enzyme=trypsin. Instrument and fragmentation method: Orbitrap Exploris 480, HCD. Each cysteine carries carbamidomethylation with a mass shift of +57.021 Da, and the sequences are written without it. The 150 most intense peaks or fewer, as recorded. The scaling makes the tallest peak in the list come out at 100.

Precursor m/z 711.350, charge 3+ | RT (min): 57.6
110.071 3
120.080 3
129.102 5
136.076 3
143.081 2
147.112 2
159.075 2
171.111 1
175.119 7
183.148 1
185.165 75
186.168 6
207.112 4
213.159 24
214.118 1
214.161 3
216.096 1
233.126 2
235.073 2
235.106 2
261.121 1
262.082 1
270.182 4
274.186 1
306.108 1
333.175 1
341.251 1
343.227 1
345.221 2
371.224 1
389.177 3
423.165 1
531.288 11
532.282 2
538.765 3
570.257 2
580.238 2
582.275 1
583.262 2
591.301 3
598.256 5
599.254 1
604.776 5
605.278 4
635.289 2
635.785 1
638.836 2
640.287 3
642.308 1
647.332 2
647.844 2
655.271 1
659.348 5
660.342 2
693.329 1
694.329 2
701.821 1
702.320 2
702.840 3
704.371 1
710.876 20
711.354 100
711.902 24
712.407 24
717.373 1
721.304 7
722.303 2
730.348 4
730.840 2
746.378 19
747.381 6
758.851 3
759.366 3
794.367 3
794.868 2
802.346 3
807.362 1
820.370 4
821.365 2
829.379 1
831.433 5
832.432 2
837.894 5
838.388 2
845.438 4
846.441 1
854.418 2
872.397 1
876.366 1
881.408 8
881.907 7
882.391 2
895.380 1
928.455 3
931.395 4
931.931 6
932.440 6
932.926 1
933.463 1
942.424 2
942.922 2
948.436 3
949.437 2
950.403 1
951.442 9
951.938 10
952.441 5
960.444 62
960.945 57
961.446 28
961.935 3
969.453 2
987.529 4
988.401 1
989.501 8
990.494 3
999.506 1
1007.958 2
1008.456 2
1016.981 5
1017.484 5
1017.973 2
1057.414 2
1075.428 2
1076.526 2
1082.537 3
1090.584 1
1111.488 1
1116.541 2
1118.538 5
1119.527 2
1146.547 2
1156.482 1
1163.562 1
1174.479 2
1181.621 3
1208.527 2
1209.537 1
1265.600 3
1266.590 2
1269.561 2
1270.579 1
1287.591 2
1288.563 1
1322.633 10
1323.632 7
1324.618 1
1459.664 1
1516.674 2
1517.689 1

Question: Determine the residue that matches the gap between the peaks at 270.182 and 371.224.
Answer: The residue matching the gap of 101.042 is threonine (T), residue mass 101.048.

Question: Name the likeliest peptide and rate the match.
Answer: VIGTSSAGHGFEGSVSQGEAVR (confidence 0.99)

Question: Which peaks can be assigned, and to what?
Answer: y(1) = 175.119 | y(2) = 274.186 | y(3) = 345.221 | y(5) = 531.288 | y(6) = 659.348 | y(7) = 746.378 | y(8) = 845.438 | y(10) = 989.501 | y(11) = 1118.538 | y(12) = 1265.600 | y(13) = 1322.633 | y(14)++ = 730.348 | y(15)++ = 758.851 | y(16)++ = 794.367 | y(17)++ = 837.894 | y(18)++ = 881.408 | y(19)++ = 931.931 | y(20)++ = 960.444 | y(21)++ = 1016.981 | b(2) = 213.159 | b(3) = 270.182 | b(4) = 371.224 | b(14) = 1287.591 | y(6)-NH3 = 642.308 | y(17)-NH3++ = 829.379 | y(18)-H2O++ = 872.397 | y(20)-H2O++ = 951.442 | b(14)-H2O = 1269.561 | b(14)-H2O++ = 635.289 | a(2) = 185.165 | int(GT) = 159.075 | int(IG) = 171.111 | int(SQ) = 216.096 | immonium H = 110.071 | immonium F = 120.080 | a(2) M+1 = 186.168 | b(2) M+1 = 214.161 | b(14)-H2O++ M+1 = 635.785 | y(7) M+1 = 747.381 | y(16)++ M+1 = 794.868 | y(8) M+1 = 846.441 | y(18)++ M+1 = 881.907 | y(19)++ M+1 = 932.440 | y(20)-H2O++ M+1 = 951.938 | y(20)-H2O++ M+2 = 952.441 | y(20)++ M+1 = 960.945 | y(20)++ M+2 = 961.446 | y(21)++ M+1 = 1017.484 | y(13) M+1 = 1323.632